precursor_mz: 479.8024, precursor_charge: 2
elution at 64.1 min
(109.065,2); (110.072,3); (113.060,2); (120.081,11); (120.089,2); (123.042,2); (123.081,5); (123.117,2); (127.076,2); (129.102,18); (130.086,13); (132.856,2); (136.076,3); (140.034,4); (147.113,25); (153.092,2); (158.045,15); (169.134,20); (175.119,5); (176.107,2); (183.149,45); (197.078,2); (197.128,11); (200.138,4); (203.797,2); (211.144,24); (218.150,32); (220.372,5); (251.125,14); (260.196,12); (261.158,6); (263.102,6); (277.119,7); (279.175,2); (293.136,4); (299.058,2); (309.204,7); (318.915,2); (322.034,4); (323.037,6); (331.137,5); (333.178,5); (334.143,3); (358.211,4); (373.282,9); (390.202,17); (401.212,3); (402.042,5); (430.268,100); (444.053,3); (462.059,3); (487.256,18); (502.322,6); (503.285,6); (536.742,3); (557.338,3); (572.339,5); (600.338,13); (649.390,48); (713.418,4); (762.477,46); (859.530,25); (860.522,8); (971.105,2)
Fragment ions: 120.08 (imm(F)); 129.10 (y1-18); 130.09 (y1-17); 147.11 (y1); 169.13 (a2); 183.15 (PL-28 internal); 197.13 (b2); 211.14 (PL internal); 260.20 (y2); 261.16 (LF internal); 277.12 (FE internal); 358.21 (PLF internal); 373.28 (y3); 390.20 (LFE internal); 430.27 (y7^2+); 487.26 (PLFE internal); 502.32 (y4); 503.29 (LFEI internal); 600.34 (PLFEI internal); 649.39 (y5); 713.42 (PLFEIL internal); 762.48 (y6); 859.53 (y7)
What it could be:
  VPLFEILK (confidence 99%)
Mods: none
Elemental formula: C48H79N9O11
Precursor mass error: +0.4 ppm
Explained intensity: 71%
Cleavages seen: 7 of 7
Protein's organism: Mus musculus
Neutral mass: 957.590 Da
Residues the ladder does not order: none

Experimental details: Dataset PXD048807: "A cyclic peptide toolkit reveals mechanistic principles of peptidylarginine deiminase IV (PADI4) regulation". The biological source of the sample is Mus musculus. The protein sample was treated with trypsin for digestion. Instrument: Q Exactive, HCD.